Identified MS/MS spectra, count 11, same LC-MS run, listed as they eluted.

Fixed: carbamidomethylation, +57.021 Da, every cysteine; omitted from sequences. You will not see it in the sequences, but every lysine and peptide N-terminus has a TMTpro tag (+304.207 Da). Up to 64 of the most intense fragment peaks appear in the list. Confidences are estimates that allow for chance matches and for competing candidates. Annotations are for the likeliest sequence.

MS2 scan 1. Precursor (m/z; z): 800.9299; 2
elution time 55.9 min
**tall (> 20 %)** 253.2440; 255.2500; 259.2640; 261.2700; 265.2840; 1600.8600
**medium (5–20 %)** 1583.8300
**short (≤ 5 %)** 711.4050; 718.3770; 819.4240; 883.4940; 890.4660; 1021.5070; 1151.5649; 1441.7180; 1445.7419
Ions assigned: 711.4050 y3 | 883.4940 y5 | 718.3770 b5 | 819.4240 b6 | 890.4660 b7 | 1021.5070 b8 | 1600.8600 prec
Call: NNGGATAMEK, 0.90
Mods: only the fixed ones
Calculated mass: 1599.8536 Da
Share of listed intensity explained: 43%
Order not shown by the fragments: N1-A5, E9-K10

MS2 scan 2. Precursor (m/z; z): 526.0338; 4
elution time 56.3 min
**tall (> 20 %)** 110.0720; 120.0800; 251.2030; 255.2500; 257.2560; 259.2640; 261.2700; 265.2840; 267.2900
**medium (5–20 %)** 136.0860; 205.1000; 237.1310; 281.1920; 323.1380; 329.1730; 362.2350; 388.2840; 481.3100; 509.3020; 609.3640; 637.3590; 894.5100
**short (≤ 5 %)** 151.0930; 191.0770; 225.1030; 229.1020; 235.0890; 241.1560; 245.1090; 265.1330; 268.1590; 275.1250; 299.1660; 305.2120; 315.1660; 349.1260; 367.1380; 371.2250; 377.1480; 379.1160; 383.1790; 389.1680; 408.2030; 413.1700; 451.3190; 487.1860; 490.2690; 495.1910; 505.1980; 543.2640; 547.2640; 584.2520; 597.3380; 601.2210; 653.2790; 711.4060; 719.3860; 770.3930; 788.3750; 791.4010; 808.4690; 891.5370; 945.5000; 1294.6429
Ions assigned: 451.3190 y1 | 945.5000 y5 | 1294.6429 y8 | 362.2350 b1 | 509.3020 b2 | 637.3590 b3 | 481.3100 a2 | 609.3640 a3 | 389.1680 HHN internal | 495.1910 HNDQ internal | 110.0720 imm H | 120.0800 imm F | 305.2120 whole tag
Call: GFQVAPDHHNDQK, 0.98
Mods: only the fixed ones
Calculated mass: 2100.0998 Da
Share of listed intensity explained: 24%
Order not shown by the fragments: V4-A5, P6-H8, H9-Q12

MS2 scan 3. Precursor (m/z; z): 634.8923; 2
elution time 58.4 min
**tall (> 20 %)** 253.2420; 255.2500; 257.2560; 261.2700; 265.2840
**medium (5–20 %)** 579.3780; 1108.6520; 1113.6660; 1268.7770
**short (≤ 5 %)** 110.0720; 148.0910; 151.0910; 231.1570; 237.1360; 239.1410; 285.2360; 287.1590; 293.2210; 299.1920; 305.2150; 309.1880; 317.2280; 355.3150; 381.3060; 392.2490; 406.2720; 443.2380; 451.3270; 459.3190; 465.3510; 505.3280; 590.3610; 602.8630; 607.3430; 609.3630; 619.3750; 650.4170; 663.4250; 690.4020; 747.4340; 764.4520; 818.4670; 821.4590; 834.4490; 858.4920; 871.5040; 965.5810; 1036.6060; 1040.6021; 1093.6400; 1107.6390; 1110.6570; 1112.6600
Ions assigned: 451.3270 y1 | 579.3780 y3 | 650.4170 y4 | 764.4520 y5 | 392.2490 b1 | 505.3280 b2 | 619.3750 b3 | 690.4020 b4 | 747.4340 b5 | 818.4670 b6 | 1268.7770 prec | 305.2150 whole tag
Call: SINAGAK, 0.90
Mods: only the fixed ones
Calculated mass: 1267.7745 Da
Share of listed intensity explained: 8%
Order not shown by the fragments: none

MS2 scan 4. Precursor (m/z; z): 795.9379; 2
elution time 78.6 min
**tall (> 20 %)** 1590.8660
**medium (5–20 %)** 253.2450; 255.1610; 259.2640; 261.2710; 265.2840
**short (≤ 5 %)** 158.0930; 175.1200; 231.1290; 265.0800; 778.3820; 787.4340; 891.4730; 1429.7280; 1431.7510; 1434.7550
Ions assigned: 175.1200 y1 | 778.3820 b4 | 891.4730 b5 | 158.0930 y1-NH3 | 787.4340 prec-NH3^2 | 1590.8660 prec
Call: CQNALQQVVAR, 0.90
Mods: only the fixed ones
Calculated mass: 1589.8632 Da
Share of listed intensity explained: 60%
From protein: glutamine--fructose-6-phosphate transaminase (isomerizing) (LOC113839031, A0A9J7K3R0)
Position in protein: 568-578
Order not shown by the fragments: C1-A4, Q6-A10

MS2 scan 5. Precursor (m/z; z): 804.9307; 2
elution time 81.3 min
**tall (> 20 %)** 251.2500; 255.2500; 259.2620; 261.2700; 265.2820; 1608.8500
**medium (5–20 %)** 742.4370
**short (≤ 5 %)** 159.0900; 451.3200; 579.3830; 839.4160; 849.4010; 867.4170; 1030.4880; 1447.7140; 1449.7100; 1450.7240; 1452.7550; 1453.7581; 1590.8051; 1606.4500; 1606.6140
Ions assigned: 451.3200 y1 | 579.3830 y2 | 742.4370 y3 | 867.4170 b5 | 1030.4880 b6 | 849.4010 b5-H2O | 1608.8500 prec | 159.0900 imm W
Call: DSSSWYQK, 0.90
Mods: only the fixed ones
Calculated mass: 1607.8441 Da
Share of listed intensity explained: 38%
Order not shown by the fragments: D1-W5

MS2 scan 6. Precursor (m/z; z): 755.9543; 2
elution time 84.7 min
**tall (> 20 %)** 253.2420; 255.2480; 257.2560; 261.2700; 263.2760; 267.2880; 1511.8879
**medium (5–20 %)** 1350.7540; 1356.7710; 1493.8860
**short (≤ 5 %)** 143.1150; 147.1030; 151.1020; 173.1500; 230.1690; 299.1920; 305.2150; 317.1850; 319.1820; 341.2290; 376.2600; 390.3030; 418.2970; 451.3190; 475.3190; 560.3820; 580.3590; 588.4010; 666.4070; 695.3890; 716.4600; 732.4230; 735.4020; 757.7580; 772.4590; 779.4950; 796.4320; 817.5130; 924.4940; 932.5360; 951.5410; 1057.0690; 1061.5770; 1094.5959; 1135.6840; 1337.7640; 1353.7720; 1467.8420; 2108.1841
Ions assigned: 451.3190 y1 | 666.4070 y3 | 779.4950 y4 | 951.5410 y6 | 560.3820 b3 | 732.4230 b5 | 305.2150 whole tag
Call: AAIGDINTK, 0.90
Mods: only the fixed ones
Calculated mass: 1509.9012 Da
Share of listed intensity explained: 2%
From protein: Structural maintenance of chromosomes protein (Smc4, A0A8C2MZE3)
Position in protein: 537-545
Order not shown by the fragments: A1-I3, G4-D5, N7-T8
Looks chimeric with: LGIQTDEK (2+), giving 475.3190 b2 | 580.3590 y2 | 588.4010 b3 | 695.3890 y3 | 716.4600 b4 | 796.4320 y4 | 817.5130 b5 | 924.4940 y5 | 932.5360 b6 | 1061.5770 b7 | 1094.5959 y7

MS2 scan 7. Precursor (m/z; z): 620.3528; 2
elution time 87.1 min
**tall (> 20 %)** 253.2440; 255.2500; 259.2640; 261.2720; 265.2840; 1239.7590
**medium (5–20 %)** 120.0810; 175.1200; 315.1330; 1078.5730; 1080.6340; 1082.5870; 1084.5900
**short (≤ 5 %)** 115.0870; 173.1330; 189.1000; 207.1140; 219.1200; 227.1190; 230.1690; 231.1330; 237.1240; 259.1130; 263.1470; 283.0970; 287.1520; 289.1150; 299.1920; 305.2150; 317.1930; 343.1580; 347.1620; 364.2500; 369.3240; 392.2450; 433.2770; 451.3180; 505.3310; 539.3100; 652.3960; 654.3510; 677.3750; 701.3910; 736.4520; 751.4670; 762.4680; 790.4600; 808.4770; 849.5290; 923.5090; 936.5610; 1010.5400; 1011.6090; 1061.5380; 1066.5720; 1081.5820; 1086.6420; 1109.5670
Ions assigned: 175.1200 y1 | 317.1930 y3 | 701.3910 y7 | 392.2450 b1 | 539.3100 b2 | 652.3960 b3 | 751.4670 b4 | 808.4770 b5 | 923.5090 b6 | 364.2500 a1 | 120.0810 imm F | 305.2150 whole tag
Call: SFLVGDAAR, 0.90
Mods: only the fixed ones
Calculated mass: 1238.6944 Da
Share of listed intensity explained: 7%
Order not shown by the fragments: none

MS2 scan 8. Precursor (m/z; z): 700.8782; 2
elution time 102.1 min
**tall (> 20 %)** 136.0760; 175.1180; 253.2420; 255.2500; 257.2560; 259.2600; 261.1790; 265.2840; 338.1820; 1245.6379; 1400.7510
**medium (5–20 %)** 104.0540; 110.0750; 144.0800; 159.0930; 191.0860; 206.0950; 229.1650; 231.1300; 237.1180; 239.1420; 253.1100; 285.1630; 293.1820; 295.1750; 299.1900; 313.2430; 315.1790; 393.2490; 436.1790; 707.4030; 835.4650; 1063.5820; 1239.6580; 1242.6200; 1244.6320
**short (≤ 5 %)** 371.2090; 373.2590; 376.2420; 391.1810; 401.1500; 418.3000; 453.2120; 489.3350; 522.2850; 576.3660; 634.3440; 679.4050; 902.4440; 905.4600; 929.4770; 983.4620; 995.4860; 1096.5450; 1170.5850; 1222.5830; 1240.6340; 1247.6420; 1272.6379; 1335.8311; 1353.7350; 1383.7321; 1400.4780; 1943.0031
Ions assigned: 175.1180 y1 | 338.1820 y2 | 453.2120 y3 | 983.4620 y8 | 418.3000 b1 | 489.3350 b2 | 576.3660 b3 | 707.4030 b4 | 835.4650 b5 | 1063.5820 b7 | 436.1790 y3-NH3 | 1400.7510 prec | 104.0540 imm M | 136.0760 imm Y
Call: LASMQLDYR, 0.99
Mods: only the fixed ones
Calculated mass: 1399.7454 Da
Share of listed intensity explained: 26%
From protein: Cation-independent mannose-6-phosphate receptor (Igf2r, A0A8C2MX50)
Position in protein: 1870-1878
Order not shown by the fragments: none

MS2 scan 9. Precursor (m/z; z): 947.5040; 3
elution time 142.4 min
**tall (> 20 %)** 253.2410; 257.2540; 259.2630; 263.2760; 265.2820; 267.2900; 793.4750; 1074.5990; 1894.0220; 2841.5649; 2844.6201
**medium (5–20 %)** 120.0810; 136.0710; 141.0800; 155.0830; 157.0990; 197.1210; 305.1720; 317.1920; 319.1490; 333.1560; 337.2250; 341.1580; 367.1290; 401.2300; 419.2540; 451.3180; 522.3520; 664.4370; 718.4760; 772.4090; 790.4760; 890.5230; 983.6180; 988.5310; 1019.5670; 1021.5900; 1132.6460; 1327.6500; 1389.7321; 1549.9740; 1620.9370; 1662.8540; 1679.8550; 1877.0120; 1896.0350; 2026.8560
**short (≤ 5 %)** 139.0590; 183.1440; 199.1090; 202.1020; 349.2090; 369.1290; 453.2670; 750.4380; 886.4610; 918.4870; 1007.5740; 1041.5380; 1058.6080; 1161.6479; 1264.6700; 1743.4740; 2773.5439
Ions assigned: 451.3180 y1 | 522.3520 y2 | 718.4760 y4 | 1074.5990 y8 | 1161.6479 y9 | 664.4370 b3 | 793.4750 b4 | 890.5230 b5 | 1019.5670 b6 | 1132.6460 b7 | 1679.8550 b13 | 1389.7321 b10-H2O | 1662.8540 b13-NH3 | 120.0810 imm F
Call: FVLEPELMSGANSSPSDGPVAK, 0.90
Mods: only the fixed ones
Calculated mass: 2839.4923 Da
Share of listed intensity explained: 17%
Order not shown by the fragments: F1-L3, M8-S13, P15-G18, P19-V20

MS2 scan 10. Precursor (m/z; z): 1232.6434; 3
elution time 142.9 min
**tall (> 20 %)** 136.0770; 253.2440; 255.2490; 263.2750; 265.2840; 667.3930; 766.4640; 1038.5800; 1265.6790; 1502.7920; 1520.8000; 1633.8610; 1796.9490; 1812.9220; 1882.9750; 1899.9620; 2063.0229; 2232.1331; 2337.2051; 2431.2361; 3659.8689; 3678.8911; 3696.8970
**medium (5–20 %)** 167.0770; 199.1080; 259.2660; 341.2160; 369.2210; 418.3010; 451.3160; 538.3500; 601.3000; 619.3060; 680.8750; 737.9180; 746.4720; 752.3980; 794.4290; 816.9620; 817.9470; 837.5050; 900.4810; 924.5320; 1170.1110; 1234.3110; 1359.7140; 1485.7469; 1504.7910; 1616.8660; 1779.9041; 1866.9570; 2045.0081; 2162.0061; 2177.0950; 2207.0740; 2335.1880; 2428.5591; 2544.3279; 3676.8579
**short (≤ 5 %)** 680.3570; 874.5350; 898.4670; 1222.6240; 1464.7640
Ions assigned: 451.3160 y1 | 538.3500 y2 | 667.3930 y3 | 766.4640 y4 | 837.5050 y5 | 924.5320 y6 | 1038.5800 y7 | 1359.7140 y10 | 680.3570 y10^2 | 1812.9220 y14 | 1899.9620 y15 | 2063.0229 y16 | 2431.2361 y20 | 418.3010 b1 | 746.4720 b4 | 874.5350 b5 | 1265.6790 b8 | 1520.8000 b11 | 1796.9490 b13 | 2337.2051 b18 | 2045.0081 y16-H2O | 1502.7920 b11-H2O | 1616.8660 b12-NH3 | 1779.9041 b13-NH3 | 1866.9570 b14-NH3 | 2207.0740 b17-NH3 | 199.1080 PT internal | 619.3060 PTGLYS internal | 136.0770 imm Y
Call: IITNQYNNPTGLYSPENISSFNSAVESK, 0.99
Mods: only the fixed ones
Calculated mass: 3694.8976 Da
Share of listed intensity explained: 56%
Order not shown by the fragments: I2-N4, Y6-N8, P9-G11, P15-I18, S19-F21

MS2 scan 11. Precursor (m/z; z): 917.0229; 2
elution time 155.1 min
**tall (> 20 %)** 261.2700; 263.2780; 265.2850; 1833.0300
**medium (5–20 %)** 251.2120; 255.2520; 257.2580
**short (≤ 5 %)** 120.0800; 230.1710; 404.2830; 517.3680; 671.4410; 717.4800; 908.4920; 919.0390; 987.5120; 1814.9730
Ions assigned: 987.5120 y5 | 404.2830 b1 | 517.3680 b2 | 717.4800 b4 | 908.4920 prec-NH3^2 | 1833.0300 prec | 120.0800 imm F
Call: VISLEEFMEK, 0.90
Mods: only the fixed ones
Calculated mass: 1832.0251 Da
Share of listed intensity explained: 45%
From protein: GDP-fucose protein O-fucosyltransferase 1 (POFUT1, P83337)
Position in protein: 106-115
Order not shown by the fragments: S3-L4, E6-K10

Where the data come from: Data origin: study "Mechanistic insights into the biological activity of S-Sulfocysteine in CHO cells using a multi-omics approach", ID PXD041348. This sample is of Cricetulus griseus origin. Recorded for this sample: run type: fraction series; strain: CHO-K1 GS; material: cells; extract: tryptic peptides, high pH reversed-phase fraction; fraction: fraction 3. Proteins were digested with trypsin. Acquired on timsTOF Pro.